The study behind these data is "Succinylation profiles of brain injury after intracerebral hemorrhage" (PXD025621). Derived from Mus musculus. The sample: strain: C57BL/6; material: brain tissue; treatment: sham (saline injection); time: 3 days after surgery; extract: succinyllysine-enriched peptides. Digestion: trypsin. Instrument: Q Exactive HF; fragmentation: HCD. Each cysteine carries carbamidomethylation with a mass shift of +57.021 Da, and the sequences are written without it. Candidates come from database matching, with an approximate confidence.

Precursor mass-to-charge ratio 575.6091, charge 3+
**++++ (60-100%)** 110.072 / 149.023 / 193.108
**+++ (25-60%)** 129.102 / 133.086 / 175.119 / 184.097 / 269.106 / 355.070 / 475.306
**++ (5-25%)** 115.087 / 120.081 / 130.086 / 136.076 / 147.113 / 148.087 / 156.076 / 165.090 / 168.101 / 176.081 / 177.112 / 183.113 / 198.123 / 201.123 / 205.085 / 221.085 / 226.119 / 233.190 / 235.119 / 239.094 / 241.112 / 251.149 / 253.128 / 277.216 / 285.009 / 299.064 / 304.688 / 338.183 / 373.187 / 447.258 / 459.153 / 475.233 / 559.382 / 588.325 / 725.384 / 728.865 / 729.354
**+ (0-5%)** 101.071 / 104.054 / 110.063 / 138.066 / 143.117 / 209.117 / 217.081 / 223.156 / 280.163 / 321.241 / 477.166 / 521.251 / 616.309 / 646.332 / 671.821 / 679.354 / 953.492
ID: HMPQFMK(succ)HLHYR (99%)
Monoisotopic mass: 1723.8075 Da | Explained intensity: 34% | Bonds covered: 8 of 11 | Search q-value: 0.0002 | Source protein: Oligoribonuclease, mitochondrial (Rexo2, Q9D8S4) | Location: 154-165 | Organism: Mus musculus | Stretches of unproven order: H1-M2, P3-Q4, F5-M6
Peaks accounted for: 101.071 = imm. Q, 104.054 = imm. M, 110.072 = imm. H, 120.081 = imm. F, 136.076 = imm. Y, 175.119 = y1, 241.112 = a2, 269.106 = b2, 338.183 = y2, 373.187 = internal PQF, 475.233 = y3, 588.325 = y4, 616.309 = y8++, 671.821 = y9-NH3++, 725.384 = y5, 728.865 = y10++, 953.492 = y6